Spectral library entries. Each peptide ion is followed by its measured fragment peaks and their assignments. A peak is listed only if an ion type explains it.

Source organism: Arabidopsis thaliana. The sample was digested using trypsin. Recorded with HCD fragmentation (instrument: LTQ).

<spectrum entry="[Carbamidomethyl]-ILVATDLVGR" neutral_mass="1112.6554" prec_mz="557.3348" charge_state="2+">
<mz>143.117 171.112 175.118 201.122 229.117 232.139 256.200 284.195 383.263 444.291 660.362 731.401 830.468 943.552</mz>
<rel>100 3 13 16 10 3 68 20 4 16 12 37 90 20</rel>
<ann>"a1+" "b1+" "y1+" "int. DL-CO" "int. DL" "y2+" "a2+" "b2+" "b3+" "y4+" "y6+" "y7+" "y8+" "y9+"</ann>
</spectrum>
Chance of being right: 0.85

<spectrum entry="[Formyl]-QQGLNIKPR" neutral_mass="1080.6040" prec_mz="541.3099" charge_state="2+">
<mz>129.066 157.060 158.092 175.118 272.171 285.119 325.111 342.140 400.270 532.304 532.798 627.393 797.496</mz>
<rel>18 32 30 100 69 20 20 54 21 20 25 59 78</rel>
<ann>"a1+" "b1+" "y1-NH3+" "y1+" "y2+" "b2+" "b3-NH3+" "b3+" "y3+" "precursor-H2O++" "precursor-NH3++" "y5+" "y7+"</ann>
</spectrum>
Chance of being right: 0.90